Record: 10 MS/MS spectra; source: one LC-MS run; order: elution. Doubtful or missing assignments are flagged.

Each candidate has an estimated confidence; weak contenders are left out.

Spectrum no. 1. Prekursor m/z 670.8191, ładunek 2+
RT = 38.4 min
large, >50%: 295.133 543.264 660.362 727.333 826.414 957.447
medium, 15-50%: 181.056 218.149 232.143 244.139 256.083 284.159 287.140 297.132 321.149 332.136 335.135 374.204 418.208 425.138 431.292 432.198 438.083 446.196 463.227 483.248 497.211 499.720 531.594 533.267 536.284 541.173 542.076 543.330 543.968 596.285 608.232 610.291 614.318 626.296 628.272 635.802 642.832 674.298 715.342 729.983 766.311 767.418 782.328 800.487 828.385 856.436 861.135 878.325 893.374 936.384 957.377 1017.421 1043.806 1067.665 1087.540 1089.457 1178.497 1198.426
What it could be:
1. APGGTMVTYGGMAK, probable
Identified fragments:
218.149: y2
446.196: y5-17
463.227: y5
497.211: b6-18
596.285: b7-18
626.296: y6
715.342: b8
727.333: y7
826.414: y8
957.447: y9

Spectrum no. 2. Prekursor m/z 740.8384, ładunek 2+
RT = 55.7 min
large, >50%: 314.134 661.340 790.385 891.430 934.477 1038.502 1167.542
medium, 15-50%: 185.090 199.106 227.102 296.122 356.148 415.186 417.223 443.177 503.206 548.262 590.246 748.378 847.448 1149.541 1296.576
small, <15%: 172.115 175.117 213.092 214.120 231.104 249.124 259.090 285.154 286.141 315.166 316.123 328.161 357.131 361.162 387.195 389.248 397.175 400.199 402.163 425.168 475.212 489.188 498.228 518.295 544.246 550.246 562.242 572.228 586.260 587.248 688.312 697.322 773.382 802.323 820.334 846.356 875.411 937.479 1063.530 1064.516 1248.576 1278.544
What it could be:
1. SPEEFTEIMNQR, secure
Identified fragments:
175.117: y1
185.090: b2
199.106: internal PE-28
227.102: internal PE
249.124: internal FT
259.090: internal EE
286.141: a3
296.122: b3-18
314.134: b3
400.199: y3-17
417.223: y3
425.168: b4-18
443.177: b4
548.262: y4
572.228: b5-18
590.246: b5
661.340: y5
688.312: y11-18(2+)
697.322: y11(2+)
790.385: y6
802.323: b7-18
820.334: b7
891.430: y7
1038.502: y8
1149.541: y9-18
1167.542: y9
1296.576: y10

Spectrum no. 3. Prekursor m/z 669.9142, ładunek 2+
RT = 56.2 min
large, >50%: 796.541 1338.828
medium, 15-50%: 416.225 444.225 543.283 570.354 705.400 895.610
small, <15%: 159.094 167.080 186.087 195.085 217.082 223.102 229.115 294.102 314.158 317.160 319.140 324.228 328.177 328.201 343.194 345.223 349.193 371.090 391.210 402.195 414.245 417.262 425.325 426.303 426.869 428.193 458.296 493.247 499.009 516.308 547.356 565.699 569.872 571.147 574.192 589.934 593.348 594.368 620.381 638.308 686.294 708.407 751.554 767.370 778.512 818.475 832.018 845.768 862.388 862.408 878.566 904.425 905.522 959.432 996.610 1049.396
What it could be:
1. VTGWVKPIIIGR, favoured
Identified fragments:
159.094: W immonium
324.228: internal PII
328.201: y3-17
345.223: y3
416.225: a4
444.225: b4
620.381: y11(2+)
796.541: y7
895.610: y8
1338.828: p

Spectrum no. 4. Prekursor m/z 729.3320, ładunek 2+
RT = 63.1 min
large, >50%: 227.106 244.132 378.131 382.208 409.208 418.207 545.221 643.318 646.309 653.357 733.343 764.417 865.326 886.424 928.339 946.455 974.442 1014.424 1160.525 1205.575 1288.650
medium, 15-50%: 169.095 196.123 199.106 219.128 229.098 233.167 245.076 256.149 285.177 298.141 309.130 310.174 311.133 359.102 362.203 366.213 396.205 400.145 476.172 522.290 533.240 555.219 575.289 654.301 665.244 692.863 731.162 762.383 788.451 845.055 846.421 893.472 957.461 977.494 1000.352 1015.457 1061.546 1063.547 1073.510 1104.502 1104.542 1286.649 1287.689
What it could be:
1. APESGMAEYLFDK, uncertain
Identified fragments:
169.095: b2
244.132: y2-18
298.141: b3
409.208: y3
522.290: y4
555.219: b6-18
1073.510: y9
1160.525: y10

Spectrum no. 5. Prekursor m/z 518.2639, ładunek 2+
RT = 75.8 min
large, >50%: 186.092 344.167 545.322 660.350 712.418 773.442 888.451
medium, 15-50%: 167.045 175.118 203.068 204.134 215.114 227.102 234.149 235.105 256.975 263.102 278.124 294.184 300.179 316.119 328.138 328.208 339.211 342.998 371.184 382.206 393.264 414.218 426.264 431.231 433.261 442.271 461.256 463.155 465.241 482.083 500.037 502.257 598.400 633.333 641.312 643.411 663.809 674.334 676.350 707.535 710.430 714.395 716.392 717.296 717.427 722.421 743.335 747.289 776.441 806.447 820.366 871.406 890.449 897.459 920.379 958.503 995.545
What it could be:
1. FDLDLAWR, secure
Identified fragments:
175.118: y1
235.105: a2
263.102: b2
344.167: y2-17
545.322: y4
660.350: y5
773.442: y6
888.451: y7

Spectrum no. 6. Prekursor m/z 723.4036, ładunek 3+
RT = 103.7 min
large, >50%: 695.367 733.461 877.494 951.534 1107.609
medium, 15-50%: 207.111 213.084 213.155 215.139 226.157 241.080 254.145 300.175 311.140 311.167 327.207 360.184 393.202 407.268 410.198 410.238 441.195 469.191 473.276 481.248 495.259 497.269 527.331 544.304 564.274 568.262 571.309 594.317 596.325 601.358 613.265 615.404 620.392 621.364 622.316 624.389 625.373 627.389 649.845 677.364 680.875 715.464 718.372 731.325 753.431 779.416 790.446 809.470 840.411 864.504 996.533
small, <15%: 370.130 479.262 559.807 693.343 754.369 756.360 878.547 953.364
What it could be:
1. LTYFVALPGVGVSMLNVFLK, probable
Identified fragments:
215.139: b2
407.268: y3
410.238: internal PGVGV
481.248: internal YFVA
497.269: internal PGVGVS
677.364: b6-18
680.875: y13(2+)
695.367: b6
733.461: y6
790.446: b7-18
864.504: y7
951.534: y8
1107.609: y10

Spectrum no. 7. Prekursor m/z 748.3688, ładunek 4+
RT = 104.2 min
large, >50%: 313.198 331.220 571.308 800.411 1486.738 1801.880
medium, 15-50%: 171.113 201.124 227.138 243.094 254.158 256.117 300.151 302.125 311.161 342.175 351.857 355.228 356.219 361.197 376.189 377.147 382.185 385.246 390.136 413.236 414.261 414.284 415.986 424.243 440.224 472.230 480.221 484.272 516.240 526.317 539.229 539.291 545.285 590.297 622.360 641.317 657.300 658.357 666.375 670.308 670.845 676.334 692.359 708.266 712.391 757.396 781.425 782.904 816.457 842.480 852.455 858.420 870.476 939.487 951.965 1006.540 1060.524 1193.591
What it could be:
1. SAIGLELWSMTSDIFFDNFIISGDRR, probable
Identified fragments:
331.220: y2
356.219: internal LEL
377.147: internal FDN
413.236: internal IGLE
516.240: internal ELWS
539.291: y9(2+)
571.308: b6
590.297: y5
666.375: b7-18
800.411: y13(2+)
816.457: y7
852.455: b8-18
870.476: b8
939.487: b9-18
951.965: y16(2+)
1486.738: y12
1801.880: y15

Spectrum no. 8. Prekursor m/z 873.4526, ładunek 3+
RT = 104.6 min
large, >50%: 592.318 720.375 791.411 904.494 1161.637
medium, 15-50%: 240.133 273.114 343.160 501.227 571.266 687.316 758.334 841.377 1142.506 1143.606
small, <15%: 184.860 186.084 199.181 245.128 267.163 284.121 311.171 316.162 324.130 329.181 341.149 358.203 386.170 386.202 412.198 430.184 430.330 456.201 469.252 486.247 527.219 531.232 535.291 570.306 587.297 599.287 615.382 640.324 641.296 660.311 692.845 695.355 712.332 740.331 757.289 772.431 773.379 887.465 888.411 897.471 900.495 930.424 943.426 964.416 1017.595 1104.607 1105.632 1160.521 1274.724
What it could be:
1. GTNLDWATAETLALGSLLAQGFNVR, secure
Identified fragments:
245.128: a3
273.114: b3
311.171: internal TNL-18
329.181: internal TNL
343.160: internal NLD
386.202: b4
501.227: b5
535.291: y4
592.318: y5
687.316: b6
720.375: y6
740.331: b7-18
758.334: b7
791.411: y7
841.377: b8-18
887.465: y8-17
904.494: y8
930.424: b9
1017.595: y9
1104.607: y10
1142.506: b11-18
1143.606: y11-18
1160.521: b11
1161.637: y11
1274.724: y12

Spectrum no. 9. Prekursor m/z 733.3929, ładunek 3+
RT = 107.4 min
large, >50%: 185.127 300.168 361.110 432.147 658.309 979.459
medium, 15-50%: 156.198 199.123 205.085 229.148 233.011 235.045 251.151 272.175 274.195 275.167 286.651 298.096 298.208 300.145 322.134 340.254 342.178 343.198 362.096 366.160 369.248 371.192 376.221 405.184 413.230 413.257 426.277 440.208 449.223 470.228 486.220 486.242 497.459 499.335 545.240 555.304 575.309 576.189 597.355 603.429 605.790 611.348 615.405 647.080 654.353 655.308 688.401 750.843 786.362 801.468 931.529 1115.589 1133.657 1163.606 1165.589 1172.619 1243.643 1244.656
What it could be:
1. (+43.01)-MADAIILAIAGGQELLAQTQK, probable
Identified fragments:
275.167: y2
361.110: b3
376.221: y3
432.147: b4
545.240: b5
575.309: y5
658.309: b6
688.401: y6
801.468: y7
1115.589: y10
1172.619: y11
1243.643: y12

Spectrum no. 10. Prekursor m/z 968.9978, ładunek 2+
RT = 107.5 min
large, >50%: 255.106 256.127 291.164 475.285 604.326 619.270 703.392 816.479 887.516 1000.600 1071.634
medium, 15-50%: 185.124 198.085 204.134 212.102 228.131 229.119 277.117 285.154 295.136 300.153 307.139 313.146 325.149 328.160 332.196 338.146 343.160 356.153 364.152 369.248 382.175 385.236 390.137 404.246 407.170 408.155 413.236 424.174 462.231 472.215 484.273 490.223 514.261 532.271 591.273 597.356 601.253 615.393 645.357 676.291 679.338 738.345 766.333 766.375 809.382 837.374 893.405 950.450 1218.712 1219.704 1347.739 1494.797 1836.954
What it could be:
1. (+43.01)-GPGTSFEFALAIVEALSGK, probable
Identified fragments:
198.085: b2
204.134: y2
255.106: b3
256.127: internal PGT
291.164: y3
300.153: internal VEA
328.160: a4
332.196: internal FAL
338.146: b4-18
343.160: internal PGTS
356.153: b4
369.248: internal ALAI
404.246: y4
413.236: internal AIVE
475.285: y5
490.223: internal PGTSF
604.326: y6
619.270: internal PGTSFE
703.392: y7
816.479: y8
887.516: y9
1000.600: y10
1071.634: y11
1218.712: y12
1347.739: y13
1494.797: y14
1836.954: y18

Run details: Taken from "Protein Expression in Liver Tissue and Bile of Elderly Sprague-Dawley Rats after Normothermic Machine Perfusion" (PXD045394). The biological source of the sample is Rattus norvegicus. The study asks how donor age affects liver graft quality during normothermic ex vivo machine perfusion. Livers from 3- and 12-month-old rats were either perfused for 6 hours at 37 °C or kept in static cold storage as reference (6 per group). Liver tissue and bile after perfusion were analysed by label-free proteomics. Digestion of the proteins employed trypsin. MS used: impact II.